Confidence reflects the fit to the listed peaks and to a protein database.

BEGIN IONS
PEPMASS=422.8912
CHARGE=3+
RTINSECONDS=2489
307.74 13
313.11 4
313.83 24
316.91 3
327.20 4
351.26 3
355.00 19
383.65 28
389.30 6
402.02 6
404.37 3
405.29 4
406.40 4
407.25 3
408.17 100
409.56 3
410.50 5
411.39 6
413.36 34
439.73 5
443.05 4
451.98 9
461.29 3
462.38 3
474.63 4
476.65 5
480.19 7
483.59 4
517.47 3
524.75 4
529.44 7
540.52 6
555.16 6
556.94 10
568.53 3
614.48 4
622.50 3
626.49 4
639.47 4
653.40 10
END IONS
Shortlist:
* YRE(cam)FPQLTR [20%]
* (cam)-YREFPQLTR [15%]
* something unlisted [65%]
The peaks do not settle the modification site.
Peak labels, assuming the first:
y3	389.30
y4	517.47
y5	614.48
y5²⁺	307.74
b4	653.40

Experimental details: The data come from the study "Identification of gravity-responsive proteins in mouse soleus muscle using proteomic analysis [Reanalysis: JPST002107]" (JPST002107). Source species: Mus musculus. Sample conditions: strain: C57BL/6J; material: soleus muscle; treatment: hindlimb unloading. Proteins were digested with trypsin. The mass spectrometer used for acquisition was LTQ Orbitrap Elite. Expect fragment mass errors of up to 0.5 m/z.